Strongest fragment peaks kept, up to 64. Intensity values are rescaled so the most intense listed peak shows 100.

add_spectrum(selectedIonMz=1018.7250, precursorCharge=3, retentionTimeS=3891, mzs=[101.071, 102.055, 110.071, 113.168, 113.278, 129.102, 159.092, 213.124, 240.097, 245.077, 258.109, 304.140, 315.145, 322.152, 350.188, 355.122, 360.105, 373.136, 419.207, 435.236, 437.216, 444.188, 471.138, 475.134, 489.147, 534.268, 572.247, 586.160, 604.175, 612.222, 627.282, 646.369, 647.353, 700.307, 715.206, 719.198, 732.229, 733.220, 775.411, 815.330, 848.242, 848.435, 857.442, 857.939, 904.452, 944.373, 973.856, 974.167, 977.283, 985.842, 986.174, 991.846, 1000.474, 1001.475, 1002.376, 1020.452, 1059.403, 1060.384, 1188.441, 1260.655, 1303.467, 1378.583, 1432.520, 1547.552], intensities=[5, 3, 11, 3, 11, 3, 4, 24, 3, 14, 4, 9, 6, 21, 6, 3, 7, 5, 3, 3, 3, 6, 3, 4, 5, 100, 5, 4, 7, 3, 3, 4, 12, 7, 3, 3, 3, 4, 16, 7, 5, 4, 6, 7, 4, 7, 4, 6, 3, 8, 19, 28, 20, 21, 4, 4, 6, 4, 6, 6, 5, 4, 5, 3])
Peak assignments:
y2 +PP	213.124
y4 +SH	437.216
y5 +P	534.268
y6 +I	647.353
y7 +Q	775.411
y8 +E	904.452
y12	1378.583
b2 +WQ	315.145
b3 +E	444.188
b4 +Q	572.247
b5 +Q	700.307
b6 +D	815.330
b7 +E	944.373
b8 +D	1059.403
b9 +E	1188.441
b10 +D	1303.467
b11 +E	1432.520
b12 +D	1547.552
y4-H2O	419.207
y9-H2O	1001.475
int QE-H2O	240.097
int DE	245.077
int QE	258.109
int PSH-H2O	304.140
int PSH	322.152
int QDE-H2O	355.122
int DED	360.105
int QDE	373.136
int IPSH	435.236
int DEDD	475.134
int DEDE	489.147
Q immonium	101.071
E immonium	102.055
H immonium	110.071
W immonium	159.092
Peptide call: WQEQQDEDEDEDEDDEDEQIPSHPP, probability 0.99
PTMs: none; Calculated monoisotopic mass: 3053.1442 Da; Error: +2.9 ppm; Observed mass: 3053.153 Da; Specificity: one end was not made by the enzyme; Order not shown by the fragments: W1-Q2, D14-D17, S22-H23

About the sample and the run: Proteolysis was carried out with trypsin. Measured on Orbitrap Exploris 480 (HCD).